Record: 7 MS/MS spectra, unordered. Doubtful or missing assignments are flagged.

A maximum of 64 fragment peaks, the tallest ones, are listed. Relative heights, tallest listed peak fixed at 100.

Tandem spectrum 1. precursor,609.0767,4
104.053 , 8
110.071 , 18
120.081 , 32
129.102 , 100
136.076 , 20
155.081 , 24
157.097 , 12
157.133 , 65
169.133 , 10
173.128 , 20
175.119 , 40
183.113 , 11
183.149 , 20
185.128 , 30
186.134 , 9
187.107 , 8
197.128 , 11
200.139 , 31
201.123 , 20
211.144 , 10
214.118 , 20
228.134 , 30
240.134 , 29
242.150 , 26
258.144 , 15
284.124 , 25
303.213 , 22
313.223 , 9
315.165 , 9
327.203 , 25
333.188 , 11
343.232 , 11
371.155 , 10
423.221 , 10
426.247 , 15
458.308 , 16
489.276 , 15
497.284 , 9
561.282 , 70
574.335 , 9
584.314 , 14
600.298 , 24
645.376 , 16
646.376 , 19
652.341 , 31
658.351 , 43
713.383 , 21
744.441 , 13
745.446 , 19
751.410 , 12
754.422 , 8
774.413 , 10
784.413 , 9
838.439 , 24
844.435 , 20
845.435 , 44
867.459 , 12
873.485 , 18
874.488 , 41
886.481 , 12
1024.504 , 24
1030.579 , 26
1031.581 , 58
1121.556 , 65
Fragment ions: 175.119 [y1] | 303.213 [y2] | 489.276 [y4] | 652.341 [y5] | 751.410 [y6] | 838.439 [y7] | 1024.504 [y9] | 1121.556 [y10] | 561.282 [y10++] | 600.298 [b6] | 713.383 [b7] | 784.413 [b8] | 658.351 [y12-H2O++] | 867.459 [b9-H2O] | 284.124 [internal PGE] | 315.165 [internal GKE] | 327.203 [internal VNL] | 371.155 [internal PGES] | 136.076 [Y immonium]
Assignment: GGKEDLLATVNLVPGESVYGEKR at M+2 [likely]; or GGKEDLLATVN(+0.98)LVPGESVYGEKR at M+1 [long shot]
A deamidated peptide is hard to tell from a heavier isotope of the unmodified one.
From protein: rRNA 2'-O-methyltransferase fibrillarin (nop-1, Q9HE26); Taxon: Neurospora crassa; Neutral mass: 2432.278 Da (M+2 peak)

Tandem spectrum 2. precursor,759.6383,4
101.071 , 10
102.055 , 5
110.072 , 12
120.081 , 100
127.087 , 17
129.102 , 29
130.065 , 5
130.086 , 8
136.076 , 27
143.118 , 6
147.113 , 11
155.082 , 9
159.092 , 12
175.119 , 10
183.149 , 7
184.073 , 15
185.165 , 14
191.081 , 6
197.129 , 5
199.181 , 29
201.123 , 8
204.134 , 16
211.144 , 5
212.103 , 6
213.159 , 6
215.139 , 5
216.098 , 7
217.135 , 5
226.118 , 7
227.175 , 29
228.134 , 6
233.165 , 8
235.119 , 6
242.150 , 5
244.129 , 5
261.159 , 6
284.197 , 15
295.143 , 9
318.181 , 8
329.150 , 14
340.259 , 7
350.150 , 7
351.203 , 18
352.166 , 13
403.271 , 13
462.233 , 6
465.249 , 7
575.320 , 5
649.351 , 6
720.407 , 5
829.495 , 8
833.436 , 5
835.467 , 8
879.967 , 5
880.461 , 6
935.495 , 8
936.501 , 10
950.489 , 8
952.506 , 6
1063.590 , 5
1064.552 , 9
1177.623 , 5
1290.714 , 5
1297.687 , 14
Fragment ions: 147.113 [y1] | 204.134 [y2] | 351.203 [y3] | 835.467 [y8] | 950.489 [y9] | 1063.590 [y10] | 1297.687 [y12] | 649.351 [y12++] | 879.967 [y16++] | 936.501 [y17++] | 155.082 [b2] | 129.102 [y1-H2O] | 130.086 [y1-NH3] | 352.166 [b4-H2O] | 127.087 [a2] | 462.233 [internal FDKA] | 101.071 [Q immonium] | 110.072 [H immonium] | 120.081 [F immonium] | 880.461 [y16++ isotope]
Assignment: GPNTN(+0.98)GSQFFILFDKAPHLDGLNTVFGK [likely]; or GPNTNGSQFFILFDKAPHLDGLNTVFGK at M+1 [long shot]
A deamidated peptide is hard to tell from a heavier isotope of the unmodified one.
Neutral mass: 3034.524 Da

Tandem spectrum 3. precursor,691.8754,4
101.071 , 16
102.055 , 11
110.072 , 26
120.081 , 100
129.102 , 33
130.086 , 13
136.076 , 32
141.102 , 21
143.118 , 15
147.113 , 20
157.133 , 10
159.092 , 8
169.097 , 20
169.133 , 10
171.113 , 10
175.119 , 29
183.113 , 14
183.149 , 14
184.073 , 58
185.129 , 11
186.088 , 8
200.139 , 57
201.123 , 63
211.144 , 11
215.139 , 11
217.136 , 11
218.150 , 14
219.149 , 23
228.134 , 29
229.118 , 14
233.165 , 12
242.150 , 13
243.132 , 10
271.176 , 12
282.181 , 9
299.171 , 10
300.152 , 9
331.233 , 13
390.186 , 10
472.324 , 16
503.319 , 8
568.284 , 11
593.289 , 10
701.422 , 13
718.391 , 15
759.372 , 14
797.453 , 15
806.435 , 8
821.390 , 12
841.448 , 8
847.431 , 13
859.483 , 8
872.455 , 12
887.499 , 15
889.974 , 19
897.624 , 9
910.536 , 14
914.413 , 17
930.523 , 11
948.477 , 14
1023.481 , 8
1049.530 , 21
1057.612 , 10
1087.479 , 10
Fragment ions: 147.113 [y1] | 218.150 [y2] | 331.233 [y3] | 701.422 [y7] | 887.499 [y8] | 1057.612 [y10] | 841.448 [y16++] | 889.974 [y17++] | 759.372 [b7] | 872.455 [b8] | 129.102 [y1-H2O] | 130.086 [y1-NH3] | 200.139 [y2-H2O] | 201.123 [y2-NH3] | 217.136 [a2] | 242.150 [internal GAL] | 282.181 [internal IPA] | 101.071 [Q immonium] | 102.055 [E immonium] | 110.072 [H immonium] | 159.092 [W immonium]
Assignment: LMSQLEGIIPALESSHGIWGALELAK at M+1 [very likely]
Formula: C125H203N31O37S; Calculated monoisotopic mass: 2762.4677 Da; Share of listed intensity explained: 35%; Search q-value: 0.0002; From protein: Tryptophan synthase (trp-3, P13228); Taxon: Neurospora crassa; Neutral mass: 2763.472 Da (M+1 peak)

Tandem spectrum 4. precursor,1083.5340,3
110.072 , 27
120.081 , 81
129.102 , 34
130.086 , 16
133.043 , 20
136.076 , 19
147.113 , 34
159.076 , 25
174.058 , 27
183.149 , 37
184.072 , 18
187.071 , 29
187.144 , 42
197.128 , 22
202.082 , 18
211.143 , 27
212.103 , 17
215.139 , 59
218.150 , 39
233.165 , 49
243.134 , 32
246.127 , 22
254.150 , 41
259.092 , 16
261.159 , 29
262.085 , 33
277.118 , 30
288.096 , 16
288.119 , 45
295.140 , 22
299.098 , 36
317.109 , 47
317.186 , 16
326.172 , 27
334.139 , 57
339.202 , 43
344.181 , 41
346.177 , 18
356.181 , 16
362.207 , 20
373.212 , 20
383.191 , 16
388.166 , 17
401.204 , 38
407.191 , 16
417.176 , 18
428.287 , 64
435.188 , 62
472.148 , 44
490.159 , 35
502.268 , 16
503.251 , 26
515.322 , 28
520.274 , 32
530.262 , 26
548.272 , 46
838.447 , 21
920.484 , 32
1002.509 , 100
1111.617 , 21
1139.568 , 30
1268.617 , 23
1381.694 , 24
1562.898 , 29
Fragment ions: 147.113 [y1] | 218.150 [y2] | 428.287 [y4] | 515.322 [y5] | 1002.509 [y9] | 1139.568 [y10] | 1268.617 [y11] | 1381.694 [y12] | 920.484 [y16++] | 215.139 [b2] | 401.204 [b4] | 548.272 [b5] | 129.102 [y1-H2O] | 130.086 [y1-NH3] | 197.128 [b2-H2O] | 254.150 [b3-H2O] | 383.191 [b4-H2O] | 530.262 [b5-H2O] | 187.144 [a2] | 520.274 [a5] | 288.119 [internal TGE] | 334.139 [internal GEF] | 346.177 [internal PTF] | 362.207 [internal TFI] | 388.166 [internal C(+57.02)IN] | 435.188 [internal TGEF] | 110.072 [H immonium] | 120.081 [F immonium] | 133.043 [C(cam) immonium]
Assignment: LTGEFIEETC(+57.02)INPTFILEHPQMMSPLAK at M+2 [likely]; or LTGEFIEETC(+57.02)IN(+0.98)PTFILEHPQMMSPLAK at M+1 [long shot]
A deamidated peptide is hard to tell from a heavier isotope of the unmodified one.
From protein: lysine--tRNA ligase (NCU04020, Q1K609); Taxon: Neurospora crassa; Neutral mass: 3247.580 Da (M+2 peak)

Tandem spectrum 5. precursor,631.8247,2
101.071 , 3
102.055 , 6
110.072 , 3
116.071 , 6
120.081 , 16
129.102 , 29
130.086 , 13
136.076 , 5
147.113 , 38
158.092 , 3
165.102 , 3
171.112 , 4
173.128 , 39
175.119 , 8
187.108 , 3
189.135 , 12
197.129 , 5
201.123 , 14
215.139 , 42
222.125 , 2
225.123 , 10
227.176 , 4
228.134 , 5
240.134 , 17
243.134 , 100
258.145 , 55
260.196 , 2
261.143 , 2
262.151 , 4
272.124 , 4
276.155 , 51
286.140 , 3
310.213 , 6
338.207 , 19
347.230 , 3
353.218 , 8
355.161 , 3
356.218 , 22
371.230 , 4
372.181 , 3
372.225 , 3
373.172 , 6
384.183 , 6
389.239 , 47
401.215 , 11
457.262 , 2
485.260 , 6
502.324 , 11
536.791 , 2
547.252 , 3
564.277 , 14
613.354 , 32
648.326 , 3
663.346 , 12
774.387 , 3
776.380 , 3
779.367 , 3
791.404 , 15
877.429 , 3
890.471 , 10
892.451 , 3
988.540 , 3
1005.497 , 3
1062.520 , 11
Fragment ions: 175.119 [y1] | 401.215 [y3] | 564.277 [y4] | 663.346 [y5] | 791.404 [y6] | 890.471 [y7] | 1005.497 [y8] | 1062.520 [y9] | 201.123 [b2] | 258.145 [b3] | 373.172 [b4] | 158.092 [y1-NH3] | 384.183 [y3-NH3] | 547.252 [y4-NH3] | 240.134 [b3-H2O] | 355.161 [b4-H2O] | 173.128 [a2] | 272.124 [internal GDV] | 286.140 [internal LGD] | 101.071 [Q immonium] | 136.076 [Y immonium]
Assignment: SLGDVQVYPD(+14.02)R [very likely]; or SLGDVQVYPDR(+14.02) [long shot]
The peaks do not settle the modification site.
Formula: C55H87N15O19; Calculated monoisotopic mass: 1261.6303 Da; Share of listed intensity explained: 31%; From protein: Elongation factor 2 (cot-3, Q96X45); Taxon: Neurospora crassa; Neutral mass: 1261.635 Da

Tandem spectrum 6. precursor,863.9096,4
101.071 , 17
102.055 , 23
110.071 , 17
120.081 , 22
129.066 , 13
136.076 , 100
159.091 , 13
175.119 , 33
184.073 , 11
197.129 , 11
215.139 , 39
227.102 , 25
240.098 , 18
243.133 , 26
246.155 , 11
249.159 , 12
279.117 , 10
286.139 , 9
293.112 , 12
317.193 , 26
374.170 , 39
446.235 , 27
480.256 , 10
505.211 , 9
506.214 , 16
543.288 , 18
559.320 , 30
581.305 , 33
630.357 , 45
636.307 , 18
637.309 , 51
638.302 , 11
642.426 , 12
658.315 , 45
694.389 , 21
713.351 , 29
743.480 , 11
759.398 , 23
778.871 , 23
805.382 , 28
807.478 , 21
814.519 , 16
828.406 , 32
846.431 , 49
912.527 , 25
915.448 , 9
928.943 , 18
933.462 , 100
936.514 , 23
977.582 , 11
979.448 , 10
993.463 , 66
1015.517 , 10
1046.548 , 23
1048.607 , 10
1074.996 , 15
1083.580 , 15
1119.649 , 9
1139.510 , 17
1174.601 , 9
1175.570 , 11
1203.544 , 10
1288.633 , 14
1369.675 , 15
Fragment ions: 175.119 [y1] | 246.155 [y2] | 317.193 [y3] | 446.235 [y4] | 559.320 [y5] | 630.357 [y6] | 759.398 [y7] | 846.431 [y8] | 933.462 [y9] | 1046.548 [y10] | 1174.601 [y11] | 543.288 [b5] | 658.315 [b6] | 805.382 [b7] | 1015.517 [b9] | 1288.633 [b11] | 713.351 [b12++] | 778.871 [b13++] | 828.406 [b14++] | 928.943 [b16++] | 993.463 [b17++] | 1074.996 [b18++] | 1139.510 [b19++] | 1203.544 [b20++] | 915.448 [y9-H2O] | 636.307 [b11-NH3++] | 215.139 [internal LE-CO] | 243.133 [internal LE] | 293.112 [internal EY] | 101.071 [Q immonium] | 102.055 [E immonium] | 110.071 [H immonium] | 120.081 [F immonium] | 136.076 [Y immonium]
Assignment: RATVDDFPLC(+57.02)IHMVSNEYEQLSSEALEAAR at M+1 [near certain]
Formula: C147H231N41O51S2; Calculated monoisotopic mass: 3450.6184 Da; Share of listed intensity explained: 66%; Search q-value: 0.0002; From protein: 60S ribosomal protein L10 (NCU08964, Q7S7F0); Taxon: Neurospora crassa; Neutral mass: 3451.609 Da (M+1 peak)

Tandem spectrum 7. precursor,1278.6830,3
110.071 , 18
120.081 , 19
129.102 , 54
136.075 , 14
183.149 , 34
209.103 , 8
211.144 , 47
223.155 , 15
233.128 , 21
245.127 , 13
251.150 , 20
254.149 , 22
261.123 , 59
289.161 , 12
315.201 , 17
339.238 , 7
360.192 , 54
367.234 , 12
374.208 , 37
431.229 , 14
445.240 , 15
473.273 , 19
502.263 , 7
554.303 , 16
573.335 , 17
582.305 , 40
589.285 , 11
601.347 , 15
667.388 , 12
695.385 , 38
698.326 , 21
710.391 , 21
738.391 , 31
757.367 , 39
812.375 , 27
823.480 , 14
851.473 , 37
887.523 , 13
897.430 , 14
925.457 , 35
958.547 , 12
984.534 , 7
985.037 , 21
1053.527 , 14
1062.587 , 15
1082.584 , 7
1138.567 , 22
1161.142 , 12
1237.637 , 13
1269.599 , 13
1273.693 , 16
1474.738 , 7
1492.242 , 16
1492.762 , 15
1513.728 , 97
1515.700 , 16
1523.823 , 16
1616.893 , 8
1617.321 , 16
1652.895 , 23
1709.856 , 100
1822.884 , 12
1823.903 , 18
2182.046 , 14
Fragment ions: 289.161 [y3] | 360.192 [y4] | 698.326 [y8] | 812.375 [y9] | 925.457 [y10] | 1138.567 [y12] | 1269.599 [y13] | 1513.728 [y15] | 757.367 [y15++] | 1709.856 [y17] | 254.149 [b3] | 367.234 [b4] | 738.391 [b7] | 851.473 [b8] | 1053.527 [b10] | 1237.637 [b12] | 1523.823 [b15] | 1062.587 [b20++] | 1273.693 [b24-H2O++] | 129.102 [a2] | 339.238 [a4] | 710.391 [a7] | 823.480 [a8] | 183.149 [internal PL-CO] | 209.103 [internal AH] | 211.144 [internal PL] | 223.155 [internal HI-CO] | 233.128 [internal PY-CO] | 245.127 [internal PF] | 251.150 [internal HI] | 261.123 [internal PY] | 374.208 [internal PLY] | 445.240 [internal PLYA] | 473.273 [internal VPLY] | 582.305 [internal PLYAH] | 695.385 [internal PLYAHI] | 110.071 [H immonium] | 120.081 [F immonium] | 136.075 [Y immonium]
Assignment: GVPLYAHISDLAGTKKPYVLPVPFMNVLNGGSHAGGR at M+1 [very likely]
Formula: C175H274N48O47S; Calculated monoisotopic mass: 3832.0247 Da; Share of listed intensity explained: 77%; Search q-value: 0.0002; From protein: Enolase (emp-7, Q7RV85); Taxon: Neurospora crassa; Neutral mass: 3833.027 Da (M+1 peak)

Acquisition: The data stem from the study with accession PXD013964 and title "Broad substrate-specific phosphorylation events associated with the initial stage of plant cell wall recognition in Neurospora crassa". In terms of species, the sample is from Neurospora crassa. Protein cleavage by trypsin. Note that the instrument was Q Exactive.